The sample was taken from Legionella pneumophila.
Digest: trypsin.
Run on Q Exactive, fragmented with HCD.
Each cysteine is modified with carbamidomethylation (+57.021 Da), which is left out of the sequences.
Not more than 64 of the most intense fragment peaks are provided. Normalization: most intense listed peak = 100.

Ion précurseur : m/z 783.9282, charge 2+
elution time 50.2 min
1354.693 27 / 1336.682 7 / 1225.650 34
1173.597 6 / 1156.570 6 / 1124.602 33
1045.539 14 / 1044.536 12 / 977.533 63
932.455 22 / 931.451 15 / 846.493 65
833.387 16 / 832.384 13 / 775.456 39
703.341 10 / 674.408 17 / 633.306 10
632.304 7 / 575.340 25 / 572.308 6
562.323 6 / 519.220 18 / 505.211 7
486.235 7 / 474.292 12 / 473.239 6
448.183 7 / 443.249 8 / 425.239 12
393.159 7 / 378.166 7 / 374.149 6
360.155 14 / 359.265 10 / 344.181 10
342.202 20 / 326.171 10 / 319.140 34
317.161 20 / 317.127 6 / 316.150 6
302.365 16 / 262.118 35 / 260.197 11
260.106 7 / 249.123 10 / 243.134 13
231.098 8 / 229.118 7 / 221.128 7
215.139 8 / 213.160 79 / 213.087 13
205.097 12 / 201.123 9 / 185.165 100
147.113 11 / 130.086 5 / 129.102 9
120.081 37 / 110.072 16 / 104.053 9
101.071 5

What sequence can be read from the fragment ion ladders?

Precursor m/z 783.9282 at 2+ works out to 1565.842 Da neutral mass.

Stepping through the y ions from the C-terminus, beginning from water plus a proton (19.018):
y1 147.113: +128.095 = K
y2 260.197: +113.084 = L/I
y3 359.265: +99.068 = V
y4 474.292: +115.027 = D
y5 575.340: +101.048 = T
y6 674.408: +99.068 = V
y7 775.456: +101.048 = T
y8 846.493: +71.037 = A
y9 977.533: +131.040 = M
y10 1124.602: +147.069 = F
y11 1225.650: +101.048 = T
y12 1354.693: +129.043 = E
Last y -> MH+ (whole peptide): 212.16 = possibly L/I + V

Here is the b series, read from the N-terminus and starting from a proton (1.007):
b2 213.160: +212.153 = possibly L/I + V
b3 342.202: +129.042 = E
b4 443.249: +101.047 = T

Together the steps give (212.153 Da)ETFMATVTDVLK, with each open stretch written as its mass. Each L may be isoleucine.

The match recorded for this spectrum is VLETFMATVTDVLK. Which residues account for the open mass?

VL accounts for the 212.153 gap (calc. 212.152).
The whole peptide comes to 1565.837 Da, against 1565.842 measured.

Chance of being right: 99%
Fragment assignments: Imm-M at 104.053, Imm-F at 120.081, y1-H2O at 129.102, y1-NH3 at 130.086, y1 at 147.113, a2 at 185.165, TV internal at 201.123, ET-H2O internal at 213.087, b2 at 213.160, LE-CO internal at 215.139, TF-CO internal at 221.128, ET internal at 231.098, LE internal at 243.134, TF internal at 249.123, y2 at 260.197, VTD internal at 316.150, LET-H2O internal at 326.171, b3 at 342.202, LET internal at 344.181, y3 at 359.265, ETF-H2O internal at 360.155, ETF internal at 378.166, b4-H2O at 425.239, b4 at 443.249, y4 at 474.292, b5-H2O at 572.308, y5 at 575.340, y6 at 674.408, b6-H2O at 703.341, y7 at 775.456, y8 at 846.493, y9 at 977.533, y10 at 1124.602, y11 at 1225.650, y12-H2O at 1336.682, y12 at 1354.693